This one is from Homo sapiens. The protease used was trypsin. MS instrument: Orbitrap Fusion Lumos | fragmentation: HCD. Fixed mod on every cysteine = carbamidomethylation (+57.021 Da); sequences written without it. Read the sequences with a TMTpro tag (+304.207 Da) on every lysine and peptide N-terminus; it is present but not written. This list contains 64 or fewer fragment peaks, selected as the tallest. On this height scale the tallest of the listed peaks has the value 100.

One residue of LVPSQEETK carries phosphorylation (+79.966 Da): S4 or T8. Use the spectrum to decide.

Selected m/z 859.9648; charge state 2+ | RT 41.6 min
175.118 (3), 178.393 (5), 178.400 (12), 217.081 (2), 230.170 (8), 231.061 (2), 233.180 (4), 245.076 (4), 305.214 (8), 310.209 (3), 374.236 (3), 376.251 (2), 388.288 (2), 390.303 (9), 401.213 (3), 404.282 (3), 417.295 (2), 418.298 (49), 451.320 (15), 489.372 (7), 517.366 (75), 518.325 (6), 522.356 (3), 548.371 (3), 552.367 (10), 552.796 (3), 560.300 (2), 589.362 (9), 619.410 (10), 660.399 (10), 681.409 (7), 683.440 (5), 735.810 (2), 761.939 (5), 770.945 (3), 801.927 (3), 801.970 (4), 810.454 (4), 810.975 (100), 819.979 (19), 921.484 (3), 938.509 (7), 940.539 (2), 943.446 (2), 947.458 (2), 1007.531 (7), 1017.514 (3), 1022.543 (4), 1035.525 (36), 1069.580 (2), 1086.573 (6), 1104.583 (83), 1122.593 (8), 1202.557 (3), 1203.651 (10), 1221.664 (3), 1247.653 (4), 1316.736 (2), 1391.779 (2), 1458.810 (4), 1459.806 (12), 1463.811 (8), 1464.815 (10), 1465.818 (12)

S4 is the modified position, so the peptide reads LVPS(ph)QEETK. On the basis of y2 at 552.367, y3 at 681.409 and y5 at 938.509, the site that fits is S4, not T8.

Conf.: 0.99
Assignments:
  451.32 y1 +K
  552.37 y2 +T
  681.41 y3 +E
  810.45 y4 +E
  938.51 y5 +Q
  1202.56 y7 +PS(ph)
  418.30 b1 +L
  517.37 b2 +V
  921.48 y5-17
  1007.53 y6-98
  1104.58 y7-98
  552.80 y7-98(2+)
  1203.65 y8-98
  683.44 b4-98
  940.54 b6-98
  1069.58 b7-98
  390.30 a1
  489.37 a2
  810.98 precursor-98(2+)
  305.21 tag ion